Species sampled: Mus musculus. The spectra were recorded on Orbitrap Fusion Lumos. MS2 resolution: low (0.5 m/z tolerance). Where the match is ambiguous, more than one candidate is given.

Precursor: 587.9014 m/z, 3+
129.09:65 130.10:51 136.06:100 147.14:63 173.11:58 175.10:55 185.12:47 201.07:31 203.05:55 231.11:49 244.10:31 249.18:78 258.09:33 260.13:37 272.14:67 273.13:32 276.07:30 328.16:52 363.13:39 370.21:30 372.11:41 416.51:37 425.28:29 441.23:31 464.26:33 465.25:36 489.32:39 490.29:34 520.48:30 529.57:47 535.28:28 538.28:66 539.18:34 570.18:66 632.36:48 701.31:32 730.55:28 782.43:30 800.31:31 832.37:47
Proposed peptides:
- TEANSEEAMS(+79.97)PATSEK (95%)
Formula: C66H109N18O34PS; Mass error: +0.7 ppm; Share of listed intensity explained: 28%; Taxon: Mus musculus; Neutral mass: 1760.682 Da
Peak labels:
147.14,y1
276.07,y2
363.13,y3
464.26,y4
535.28,y5
632.36,y6
730.55,y13 2+
231.11,b2
832.37,b8
129.09,y1-H2O
203.05,a2